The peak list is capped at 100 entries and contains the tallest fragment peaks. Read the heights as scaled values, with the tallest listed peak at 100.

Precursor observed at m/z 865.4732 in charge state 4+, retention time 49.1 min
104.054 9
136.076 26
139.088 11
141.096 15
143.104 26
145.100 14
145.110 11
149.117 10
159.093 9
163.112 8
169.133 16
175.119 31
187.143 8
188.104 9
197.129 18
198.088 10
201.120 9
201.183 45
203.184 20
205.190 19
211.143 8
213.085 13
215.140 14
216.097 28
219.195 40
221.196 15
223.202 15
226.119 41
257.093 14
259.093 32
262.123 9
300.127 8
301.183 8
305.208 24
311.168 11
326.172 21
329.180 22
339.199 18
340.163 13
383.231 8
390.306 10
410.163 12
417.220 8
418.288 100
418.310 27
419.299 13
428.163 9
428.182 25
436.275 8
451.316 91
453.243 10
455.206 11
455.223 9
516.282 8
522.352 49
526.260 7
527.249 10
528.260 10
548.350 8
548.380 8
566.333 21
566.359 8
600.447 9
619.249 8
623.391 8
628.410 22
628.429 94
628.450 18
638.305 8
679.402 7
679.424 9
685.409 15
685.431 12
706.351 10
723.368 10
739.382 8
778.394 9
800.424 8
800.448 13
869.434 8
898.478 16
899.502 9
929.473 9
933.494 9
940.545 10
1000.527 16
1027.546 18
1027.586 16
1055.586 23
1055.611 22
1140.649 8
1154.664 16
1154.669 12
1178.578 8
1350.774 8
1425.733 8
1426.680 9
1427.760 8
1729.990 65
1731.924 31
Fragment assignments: y1+ +K[iTRAQ8plex] = 451.316; y2+ +A = 522.352; y3+ +Y = 685.409; y4+ +D = 800.448; y5+ +E = 929.473; y6+ +A = 1000.527; b1+ +[iTRAQ8plex]-L = 418.288; b3+ +PI = 628.429; b7+ = 1055.611; b8+ +V = 1154.669; y10-NH3++ = 706.351; b10-H2O+ = 1350.774; a1+ = 390.306; a3+ = 600.447; int. TIN-H2O = 311.168; int. IPD = 326.172; int. TIN = 329.180; int. PQL = 339.199; int. INPQ = 453.243; immonium Y = 136.076; intact tag = 305.208
Candidate sequences:
#1 [iTRAQ8plex]-LPIPDSQVITINPQLPVEEAAEDYAK[iTRAQ8plex] | good, 90%
Mods: an iTRAQ 8-plex tag on the N-terminus and an iTRAQ 8-plex tag on K26; Monoisotopic mass: 3457.8806 Da; Precursor mass error: -4.9 ppm; Matched intensity: 34%; Backbone bonds with an ion: 10 of 25; Protein match: 6-phosphogluconolactonase (PGLS, A0ABI8AAT1); Taxon: Felis catus; Residues the ladder does not order: P2-I3, P4-Q7, I9-A20

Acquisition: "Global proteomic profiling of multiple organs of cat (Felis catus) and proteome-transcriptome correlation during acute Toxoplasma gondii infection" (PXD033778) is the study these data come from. Sampled organism(s): Felis catus. The sample: time: 7 days post-infection. Digestion: trypsin. Run on TripleTOF 5600.